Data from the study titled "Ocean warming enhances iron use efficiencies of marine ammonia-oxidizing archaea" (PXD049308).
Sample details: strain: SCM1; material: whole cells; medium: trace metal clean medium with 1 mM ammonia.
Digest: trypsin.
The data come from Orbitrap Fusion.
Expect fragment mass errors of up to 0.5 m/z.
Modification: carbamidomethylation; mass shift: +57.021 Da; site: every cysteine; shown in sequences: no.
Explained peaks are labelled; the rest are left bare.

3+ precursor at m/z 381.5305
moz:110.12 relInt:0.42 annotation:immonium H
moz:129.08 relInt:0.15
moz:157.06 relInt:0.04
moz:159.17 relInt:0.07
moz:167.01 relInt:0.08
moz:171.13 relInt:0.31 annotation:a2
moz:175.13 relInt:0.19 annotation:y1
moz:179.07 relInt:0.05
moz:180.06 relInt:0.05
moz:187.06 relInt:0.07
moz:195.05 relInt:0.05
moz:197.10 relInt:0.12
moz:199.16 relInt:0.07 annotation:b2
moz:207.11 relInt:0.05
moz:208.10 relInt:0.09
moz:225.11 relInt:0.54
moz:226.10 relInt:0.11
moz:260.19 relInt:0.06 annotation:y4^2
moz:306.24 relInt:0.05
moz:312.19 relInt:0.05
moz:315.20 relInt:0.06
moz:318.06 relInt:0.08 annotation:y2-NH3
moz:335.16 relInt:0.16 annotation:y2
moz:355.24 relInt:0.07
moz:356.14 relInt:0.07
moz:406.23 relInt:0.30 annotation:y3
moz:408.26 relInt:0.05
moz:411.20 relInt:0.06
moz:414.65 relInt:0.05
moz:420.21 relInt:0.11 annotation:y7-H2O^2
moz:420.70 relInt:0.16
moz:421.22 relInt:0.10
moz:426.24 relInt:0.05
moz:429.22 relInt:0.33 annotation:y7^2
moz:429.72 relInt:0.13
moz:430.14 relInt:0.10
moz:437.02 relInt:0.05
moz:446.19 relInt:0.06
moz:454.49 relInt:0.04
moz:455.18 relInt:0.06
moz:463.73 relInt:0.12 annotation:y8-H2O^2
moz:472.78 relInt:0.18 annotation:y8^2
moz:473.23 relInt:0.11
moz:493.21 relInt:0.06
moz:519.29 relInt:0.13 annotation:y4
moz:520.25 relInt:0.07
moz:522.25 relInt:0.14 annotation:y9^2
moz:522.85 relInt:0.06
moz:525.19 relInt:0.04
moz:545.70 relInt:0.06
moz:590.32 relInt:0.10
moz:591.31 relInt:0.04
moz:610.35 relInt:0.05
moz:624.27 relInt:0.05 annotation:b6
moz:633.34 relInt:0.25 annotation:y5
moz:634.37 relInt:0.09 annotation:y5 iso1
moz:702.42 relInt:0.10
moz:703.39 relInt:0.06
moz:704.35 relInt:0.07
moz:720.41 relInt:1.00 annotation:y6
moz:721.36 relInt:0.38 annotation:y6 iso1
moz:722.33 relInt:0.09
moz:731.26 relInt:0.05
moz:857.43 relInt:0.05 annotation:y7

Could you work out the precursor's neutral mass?
In daltons, 1141.570, from (m/z − 1.00728) × 3.

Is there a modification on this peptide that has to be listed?
No modification to report.

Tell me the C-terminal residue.
Arginine (R).

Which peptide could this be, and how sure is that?
VVSHSNLACR
ID confidence: almost certain

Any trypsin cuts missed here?
None.

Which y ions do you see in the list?
y1, y2, y3, y4, y5, y6, y7, y8 and y9.

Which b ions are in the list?
b2 and b6.